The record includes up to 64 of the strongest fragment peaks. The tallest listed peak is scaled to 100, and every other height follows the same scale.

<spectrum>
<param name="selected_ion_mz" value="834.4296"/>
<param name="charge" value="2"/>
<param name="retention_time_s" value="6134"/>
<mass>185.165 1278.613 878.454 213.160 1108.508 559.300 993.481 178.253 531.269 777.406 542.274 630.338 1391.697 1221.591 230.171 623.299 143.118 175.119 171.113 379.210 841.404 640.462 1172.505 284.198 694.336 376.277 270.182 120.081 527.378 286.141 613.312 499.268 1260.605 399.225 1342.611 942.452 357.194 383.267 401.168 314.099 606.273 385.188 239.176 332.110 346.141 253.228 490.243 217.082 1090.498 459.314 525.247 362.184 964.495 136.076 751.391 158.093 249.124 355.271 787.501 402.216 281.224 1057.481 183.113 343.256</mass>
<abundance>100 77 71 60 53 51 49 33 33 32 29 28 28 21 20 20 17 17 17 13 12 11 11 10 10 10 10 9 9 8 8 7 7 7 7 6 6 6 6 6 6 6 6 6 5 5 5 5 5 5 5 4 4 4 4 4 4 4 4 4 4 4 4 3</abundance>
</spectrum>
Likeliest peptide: IVIGLDDTFAPM[Oxidation]GFR (prob. 65%); or IVIGLDDTFAP[Oxidation]MGFR (prob. 35%)
The doubt is over which residue is modified.
From protein: Extracellular solute-binding protein family 3 (Dhaf_4550, B8FWQ3)
Protein's organism: Desulfitobacterium hafniense
Precursor neutral mass: 1666.845 Da
Labelled peaks (first sequence): Imm-F 120.081, y1-NH3 158.093, y1 175.119, a2 185.165, b2 213.160, int. VIG 270.182, int. IGL 284.198, int. GLD 286.141, int. DDT-H2O 314.099, int. DDT 332.110, a4 355.271, y3-NH3 362.184, y3 379.210, b4 383.267, int. IGLD 399.225, int. GLDD 401.168, y5-CH4SO 559.300, y5-NH3 606.273, y5 623.299, y6-CH4SO 630.338, y6 694.336, y7-CH4SO 777.406, y7 841.404, y8-CH4SO 878.454, y8 942.452, y9-CH4SO 993.481, y9 1057.481, y10-CH4SO 1108.508, y10 1172.505, y11-CH4SO 1221.591, y12-CH4SO 1278.613, y12 1342.611, y13-CH4SO 1391.697

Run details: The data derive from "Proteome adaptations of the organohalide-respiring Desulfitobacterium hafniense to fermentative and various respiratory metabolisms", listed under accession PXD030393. This sample is of Desulfitobacterium hafniense DCB-2 origin. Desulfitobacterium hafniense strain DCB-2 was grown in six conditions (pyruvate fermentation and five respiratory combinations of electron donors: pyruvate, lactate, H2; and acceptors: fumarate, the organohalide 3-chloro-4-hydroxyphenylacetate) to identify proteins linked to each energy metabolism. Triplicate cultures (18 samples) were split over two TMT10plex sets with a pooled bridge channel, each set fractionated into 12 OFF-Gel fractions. Recorded for this sample: strain: DCB-2; material: cells; extract: OFF-Gel peptide fraction; fraction: 01. Proteolysis: trypsin. Acquired on Orbitrap Fusion Lumos with HCD.